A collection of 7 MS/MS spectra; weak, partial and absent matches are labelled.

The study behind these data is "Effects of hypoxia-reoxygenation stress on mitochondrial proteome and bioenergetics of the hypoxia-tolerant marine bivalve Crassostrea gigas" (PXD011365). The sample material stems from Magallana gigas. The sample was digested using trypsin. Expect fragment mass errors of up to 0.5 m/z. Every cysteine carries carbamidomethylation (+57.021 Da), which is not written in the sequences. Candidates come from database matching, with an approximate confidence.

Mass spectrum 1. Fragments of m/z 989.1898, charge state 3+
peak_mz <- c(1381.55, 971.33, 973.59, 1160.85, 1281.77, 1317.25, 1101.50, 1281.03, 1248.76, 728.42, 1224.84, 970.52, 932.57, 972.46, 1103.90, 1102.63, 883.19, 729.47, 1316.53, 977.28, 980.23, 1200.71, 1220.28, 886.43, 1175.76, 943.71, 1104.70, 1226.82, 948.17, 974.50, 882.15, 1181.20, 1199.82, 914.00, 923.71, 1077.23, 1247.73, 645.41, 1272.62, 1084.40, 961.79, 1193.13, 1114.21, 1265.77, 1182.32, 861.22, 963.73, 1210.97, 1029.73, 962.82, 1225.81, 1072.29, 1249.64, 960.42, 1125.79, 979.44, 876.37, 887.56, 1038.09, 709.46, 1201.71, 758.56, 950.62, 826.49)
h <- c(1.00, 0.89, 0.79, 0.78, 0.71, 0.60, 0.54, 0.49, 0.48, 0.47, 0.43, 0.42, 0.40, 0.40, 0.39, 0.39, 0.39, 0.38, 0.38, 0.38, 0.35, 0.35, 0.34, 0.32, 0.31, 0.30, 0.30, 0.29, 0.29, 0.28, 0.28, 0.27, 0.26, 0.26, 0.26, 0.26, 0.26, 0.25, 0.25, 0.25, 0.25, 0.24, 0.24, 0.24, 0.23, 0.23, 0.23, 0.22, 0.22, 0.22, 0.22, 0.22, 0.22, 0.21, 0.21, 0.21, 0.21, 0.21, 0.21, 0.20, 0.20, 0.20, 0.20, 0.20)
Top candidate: no reliable match

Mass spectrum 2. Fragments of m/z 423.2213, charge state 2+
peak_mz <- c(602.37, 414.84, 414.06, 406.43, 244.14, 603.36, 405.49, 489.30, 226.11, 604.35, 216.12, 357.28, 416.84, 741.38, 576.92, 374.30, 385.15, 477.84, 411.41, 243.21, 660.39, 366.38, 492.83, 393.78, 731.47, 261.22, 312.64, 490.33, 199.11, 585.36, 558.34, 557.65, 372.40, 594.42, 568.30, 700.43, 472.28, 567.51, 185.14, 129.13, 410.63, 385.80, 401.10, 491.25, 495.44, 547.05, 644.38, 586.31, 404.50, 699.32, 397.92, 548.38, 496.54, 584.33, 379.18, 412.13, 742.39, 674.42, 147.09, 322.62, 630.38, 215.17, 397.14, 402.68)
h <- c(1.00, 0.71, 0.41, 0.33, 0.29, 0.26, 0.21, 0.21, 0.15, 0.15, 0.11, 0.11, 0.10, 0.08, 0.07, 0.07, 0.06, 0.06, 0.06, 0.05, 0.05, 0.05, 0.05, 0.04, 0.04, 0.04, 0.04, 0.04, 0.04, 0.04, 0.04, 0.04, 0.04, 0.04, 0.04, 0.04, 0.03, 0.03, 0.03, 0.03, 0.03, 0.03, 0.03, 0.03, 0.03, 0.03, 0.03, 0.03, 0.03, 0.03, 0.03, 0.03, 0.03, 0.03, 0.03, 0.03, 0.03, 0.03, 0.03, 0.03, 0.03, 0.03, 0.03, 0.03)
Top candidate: ENLDINK
Est. probability: 0.75
Alternative assignments: NEEVLNK (0.10)
Marked peaks (top candidate): [(602.37, "y(5)"), (414.06, "precursor-18^2"), (244.14, "b(2)"), (603.36, "y(5) iso1"), (489.30, "y(4)"), (226.11, "b(2)-18"), (216.12, "a(2)"), (357.28, "b(3) or y(3)-17"), (374.30, "y(3)"), (243.21, "y(2)-18"), (261.22, "y(2)"), (490.33, "y(4) iso1"), (568.30, "b(5)-17"), (129.13, "y(1)-18"), (584.33, "y(5)-18"), (147.09, "y(1)")]

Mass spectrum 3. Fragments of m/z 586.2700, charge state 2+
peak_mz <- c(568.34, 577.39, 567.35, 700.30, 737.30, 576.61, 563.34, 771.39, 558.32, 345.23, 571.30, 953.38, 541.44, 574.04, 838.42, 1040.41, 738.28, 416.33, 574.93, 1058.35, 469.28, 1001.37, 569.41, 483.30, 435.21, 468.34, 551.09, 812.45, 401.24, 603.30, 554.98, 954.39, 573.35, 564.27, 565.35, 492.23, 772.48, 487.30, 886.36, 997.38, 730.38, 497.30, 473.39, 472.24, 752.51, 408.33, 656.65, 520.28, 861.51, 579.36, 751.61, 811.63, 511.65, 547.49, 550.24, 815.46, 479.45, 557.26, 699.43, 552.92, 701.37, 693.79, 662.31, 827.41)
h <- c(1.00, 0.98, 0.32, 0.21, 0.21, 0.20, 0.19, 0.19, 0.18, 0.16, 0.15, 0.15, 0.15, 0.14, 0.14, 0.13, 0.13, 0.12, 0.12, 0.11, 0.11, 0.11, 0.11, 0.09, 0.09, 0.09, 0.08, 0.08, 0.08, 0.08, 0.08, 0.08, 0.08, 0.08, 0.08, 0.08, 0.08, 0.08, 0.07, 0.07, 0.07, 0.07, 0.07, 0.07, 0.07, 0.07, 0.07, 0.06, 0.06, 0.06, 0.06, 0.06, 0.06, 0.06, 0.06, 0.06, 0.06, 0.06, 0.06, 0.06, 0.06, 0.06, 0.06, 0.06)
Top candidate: LGDDAEYGGFK
Est. probability: 0.85
Alternative assignments: none close
Monoisotopic mass: 1170.5193 Da
Cleavages seen: 7 of 10
Residues the ladder does not order: G8-K11
Marked peaks: [(577.39, "precursor-18^2"), (700.30, "y(6)"), (771.39, "y(7)"), (571.30, "y(5)"), (1040.41, "y(10)-18"), (1058.35, "y(10)"), (1001.37, "y(9)"), (401.24, "b(4)"), (772.48, "y(7) iso1"), (886.36, "y(8)"), (997.38, "a(10)"), (472.24, "b(5)"), (408.33, "y(4)"), (701.37, "y(6) iso1")]

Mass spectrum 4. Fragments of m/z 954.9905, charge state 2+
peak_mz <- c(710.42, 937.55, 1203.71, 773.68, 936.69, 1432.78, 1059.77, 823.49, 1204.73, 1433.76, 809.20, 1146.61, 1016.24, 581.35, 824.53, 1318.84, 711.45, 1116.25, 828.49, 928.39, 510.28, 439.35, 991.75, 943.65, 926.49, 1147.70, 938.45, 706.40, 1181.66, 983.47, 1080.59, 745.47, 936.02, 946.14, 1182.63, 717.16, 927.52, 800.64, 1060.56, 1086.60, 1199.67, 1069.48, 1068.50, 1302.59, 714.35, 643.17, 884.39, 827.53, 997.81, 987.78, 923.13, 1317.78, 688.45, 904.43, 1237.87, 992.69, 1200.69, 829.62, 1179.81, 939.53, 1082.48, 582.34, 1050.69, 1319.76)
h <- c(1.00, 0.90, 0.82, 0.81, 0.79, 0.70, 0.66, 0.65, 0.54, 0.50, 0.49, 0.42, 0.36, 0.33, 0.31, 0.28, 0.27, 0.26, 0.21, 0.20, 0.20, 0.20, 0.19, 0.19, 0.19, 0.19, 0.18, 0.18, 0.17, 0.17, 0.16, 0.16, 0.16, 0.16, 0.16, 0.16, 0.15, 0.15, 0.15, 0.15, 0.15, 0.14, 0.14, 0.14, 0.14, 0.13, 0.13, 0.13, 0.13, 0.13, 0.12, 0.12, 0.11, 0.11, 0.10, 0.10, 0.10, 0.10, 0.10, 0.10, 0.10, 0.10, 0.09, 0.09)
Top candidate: none found

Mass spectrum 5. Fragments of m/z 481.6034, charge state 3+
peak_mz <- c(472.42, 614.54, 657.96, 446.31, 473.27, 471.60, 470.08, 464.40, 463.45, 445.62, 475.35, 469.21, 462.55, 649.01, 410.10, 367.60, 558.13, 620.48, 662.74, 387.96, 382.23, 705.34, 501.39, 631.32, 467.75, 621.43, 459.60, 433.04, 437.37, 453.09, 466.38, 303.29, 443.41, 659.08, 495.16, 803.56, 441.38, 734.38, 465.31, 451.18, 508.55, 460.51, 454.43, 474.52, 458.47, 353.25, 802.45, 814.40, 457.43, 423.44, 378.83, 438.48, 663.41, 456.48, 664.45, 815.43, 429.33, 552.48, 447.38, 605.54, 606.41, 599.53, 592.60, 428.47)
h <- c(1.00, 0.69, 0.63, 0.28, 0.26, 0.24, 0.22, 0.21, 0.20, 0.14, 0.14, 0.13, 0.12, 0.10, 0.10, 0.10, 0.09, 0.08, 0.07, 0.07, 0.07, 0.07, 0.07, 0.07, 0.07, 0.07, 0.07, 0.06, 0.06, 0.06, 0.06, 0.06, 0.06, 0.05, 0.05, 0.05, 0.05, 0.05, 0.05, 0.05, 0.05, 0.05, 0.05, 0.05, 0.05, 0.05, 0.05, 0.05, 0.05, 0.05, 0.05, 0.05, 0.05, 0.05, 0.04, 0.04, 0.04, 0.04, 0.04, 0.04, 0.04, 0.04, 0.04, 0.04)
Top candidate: no peptide assigned

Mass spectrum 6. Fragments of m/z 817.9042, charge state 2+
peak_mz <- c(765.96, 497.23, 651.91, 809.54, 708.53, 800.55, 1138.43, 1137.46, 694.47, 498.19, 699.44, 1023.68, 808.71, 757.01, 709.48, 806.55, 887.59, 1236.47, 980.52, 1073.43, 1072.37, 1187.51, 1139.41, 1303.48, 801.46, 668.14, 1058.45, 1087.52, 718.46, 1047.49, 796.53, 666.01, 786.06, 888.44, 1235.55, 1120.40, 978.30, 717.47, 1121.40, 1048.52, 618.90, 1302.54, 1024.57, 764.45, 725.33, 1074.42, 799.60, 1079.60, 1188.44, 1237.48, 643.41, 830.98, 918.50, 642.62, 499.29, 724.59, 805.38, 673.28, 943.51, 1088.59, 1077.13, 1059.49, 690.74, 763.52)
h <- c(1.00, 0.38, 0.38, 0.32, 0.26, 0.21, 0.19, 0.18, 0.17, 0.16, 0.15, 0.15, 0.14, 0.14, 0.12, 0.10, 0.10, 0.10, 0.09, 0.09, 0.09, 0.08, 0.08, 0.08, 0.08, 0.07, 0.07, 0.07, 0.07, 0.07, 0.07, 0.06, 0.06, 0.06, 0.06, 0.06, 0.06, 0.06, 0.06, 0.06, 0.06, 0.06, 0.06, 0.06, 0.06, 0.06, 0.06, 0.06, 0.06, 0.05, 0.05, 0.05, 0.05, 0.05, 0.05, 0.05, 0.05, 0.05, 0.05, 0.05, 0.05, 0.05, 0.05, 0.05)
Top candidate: VSLVYGQM(+15.99)NEPPGAR at M+1
Est. probability: 0.45
Alternative assignments: VEM(+15.99)IVENSDNLEVK (0.15)
Marked peaks (top candidate): [(497.23, "y(5)"), (1137.46, "b(10)"), (498.19, "y(5) iso1"), (887.59, "y(8)"), (980.52, "a(9)"), (1072.37, "y(10)"), (888.44, "y(8) iso1"), (1235.55, "y(11)"), (1120.40, "b(10)-17")]

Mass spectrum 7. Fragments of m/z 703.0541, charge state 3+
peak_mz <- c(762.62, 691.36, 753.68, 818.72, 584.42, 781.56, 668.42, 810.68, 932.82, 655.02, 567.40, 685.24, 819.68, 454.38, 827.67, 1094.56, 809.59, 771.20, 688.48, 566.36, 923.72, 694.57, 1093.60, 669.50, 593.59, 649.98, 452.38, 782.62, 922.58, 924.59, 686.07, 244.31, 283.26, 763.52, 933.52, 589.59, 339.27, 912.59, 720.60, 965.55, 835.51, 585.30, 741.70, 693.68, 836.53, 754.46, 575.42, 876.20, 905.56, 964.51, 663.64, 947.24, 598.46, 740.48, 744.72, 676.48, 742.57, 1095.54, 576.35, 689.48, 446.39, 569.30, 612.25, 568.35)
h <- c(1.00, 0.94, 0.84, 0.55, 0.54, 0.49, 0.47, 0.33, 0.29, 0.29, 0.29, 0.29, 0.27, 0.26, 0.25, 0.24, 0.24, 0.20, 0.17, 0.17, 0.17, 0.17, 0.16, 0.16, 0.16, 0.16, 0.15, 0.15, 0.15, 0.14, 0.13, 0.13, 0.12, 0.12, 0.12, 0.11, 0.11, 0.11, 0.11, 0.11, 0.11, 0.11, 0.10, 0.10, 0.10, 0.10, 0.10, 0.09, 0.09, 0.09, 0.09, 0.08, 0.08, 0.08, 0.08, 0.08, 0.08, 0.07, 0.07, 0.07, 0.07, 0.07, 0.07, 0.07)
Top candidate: ELNLNPQINGTMLTIPIPK at M+1
Est. probability: 0.90
Alternative assignments: none close
Monoisotopic mass: 2105.1555 Da
Cleavages seen: 12 of 18
Residues the ladder does not order: E1-L2, N3-L4, P6-Q7, N9-G10, P16-I17, P18-K19
Marked peaks: [(818.72, "y(15)^2"), (584.42, "b(5)"), (781.56, "y(7)"), (668.42, "y(6)"), (932.82, "y(17)^2"), (567.40, "y(5)"), (454.38, "y(4)"), (809.59, "b(7)"), (566.36, "b(5)-18"), (1093.60, "b(10)"), (669.50, "y(6) iso1"), (782.62, "y(7) iso1"), (922.58, "b(8)"), (244.31, "y(2)"), (339.27, "y(3)-18 or b(3)-18"), (912.59, "y(8)"), (585.30, "b(5) iso1"), (663.64, "b(12)^2"), (568.35, "y(5) iso1")]